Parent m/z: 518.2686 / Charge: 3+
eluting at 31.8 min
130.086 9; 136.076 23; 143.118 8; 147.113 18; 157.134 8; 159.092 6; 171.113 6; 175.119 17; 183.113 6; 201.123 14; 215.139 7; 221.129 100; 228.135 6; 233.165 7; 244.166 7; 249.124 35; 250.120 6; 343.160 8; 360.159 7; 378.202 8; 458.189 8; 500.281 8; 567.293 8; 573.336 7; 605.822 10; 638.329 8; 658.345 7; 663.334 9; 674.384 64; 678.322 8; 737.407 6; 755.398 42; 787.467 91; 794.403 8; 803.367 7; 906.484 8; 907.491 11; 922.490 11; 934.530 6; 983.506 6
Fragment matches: 175.119 (y1) | 228.135 (b3) | 343.160 (b4) | 378.202 (y6^2+) | 605.822 (y11^2+) | 658.345 (y5) | 663.334 (y12^2+) | 755.398 (y6) | 983.506 (y8)
Matches: {"GAVDGGLDIPHSMKR": "90%"}
Formula: C65H109N21O21S
Error: +0.8 ppm
Intensity explained: 18%
Observed mass: 1551.784 Da
Another precursor seems to contribute: TFITQQGIK (2+), giving 147.113 (y1) | 249.124 (b2) | 573.336 (y5) | 674.384 (y6) | 787.467 (y7) | 934.530 (y8)

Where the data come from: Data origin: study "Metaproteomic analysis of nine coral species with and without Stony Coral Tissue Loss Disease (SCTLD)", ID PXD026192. Proteolytic enzyme: trypsin. Measured on Orbitrap Fusion Lumos.